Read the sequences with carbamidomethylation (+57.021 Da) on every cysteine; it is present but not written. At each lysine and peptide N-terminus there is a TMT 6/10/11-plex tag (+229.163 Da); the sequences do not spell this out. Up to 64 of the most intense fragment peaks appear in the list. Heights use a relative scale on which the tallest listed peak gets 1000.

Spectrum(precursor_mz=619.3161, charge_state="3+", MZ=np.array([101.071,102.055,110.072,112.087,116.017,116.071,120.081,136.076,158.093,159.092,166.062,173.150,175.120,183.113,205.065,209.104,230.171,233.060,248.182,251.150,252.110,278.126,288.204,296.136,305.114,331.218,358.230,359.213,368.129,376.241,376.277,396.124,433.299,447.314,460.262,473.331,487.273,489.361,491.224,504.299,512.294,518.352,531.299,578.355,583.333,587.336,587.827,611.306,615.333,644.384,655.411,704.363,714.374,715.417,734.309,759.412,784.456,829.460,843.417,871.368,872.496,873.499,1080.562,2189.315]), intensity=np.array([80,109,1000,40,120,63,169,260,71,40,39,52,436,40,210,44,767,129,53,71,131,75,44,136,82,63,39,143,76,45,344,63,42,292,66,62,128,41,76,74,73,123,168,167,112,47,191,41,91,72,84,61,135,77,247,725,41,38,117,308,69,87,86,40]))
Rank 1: ETALDILHNENSDR
Match confidence: 99%
Molecular formula: C74[13C]4H127N22[15N]O29
Monoisotopic mass: 1854.9275 Da
Precursor mass error: -0.5 ppm
Share of listed intensity explained: 48%
Cleavages seen: 10 of 13
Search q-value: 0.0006
Order not fixed by the main ion series: N9-E10, N11-D13
Assignments:
110.07,imm. H
230.17,whole tag
759.41,b5
175.12,y1
871.37,y7
734.31,y6
531.30,b3
359.21,b1
102.06,imm. E
491.22,y4
644.38,b4
158.09,y1-17
872.50,b6
460.26,b2
331.22,a1
112.09,imm. R-17

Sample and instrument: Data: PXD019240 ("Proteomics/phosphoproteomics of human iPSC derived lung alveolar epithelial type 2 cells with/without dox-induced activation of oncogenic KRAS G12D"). The sample was taken from Homo sapiens. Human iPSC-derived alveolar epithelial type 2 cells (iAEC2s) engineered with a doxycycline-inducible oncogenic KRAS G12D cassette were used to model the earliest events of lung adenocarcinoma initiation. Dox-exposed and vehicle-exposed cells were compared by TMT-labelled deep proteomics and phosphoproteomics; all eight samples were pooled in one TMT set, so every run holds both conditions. Experimental condition: strain: iPSC line with NKX2-1 GFP and SFTPC tdTomato reporters; material: iPSC-derived alveolar epithelial type 2 cells; genotype: doxycycline-inducible KRAS G12D in AAVS1; extract: whole proteome; tmt mix: doxycycline vs vehicle. Enzyme: trypsin. What were the spectra measured on? Q Exactive HF-X. Multiply charged fragments may be listed at their singly charged m/z, since the data were charge-deconvoluted.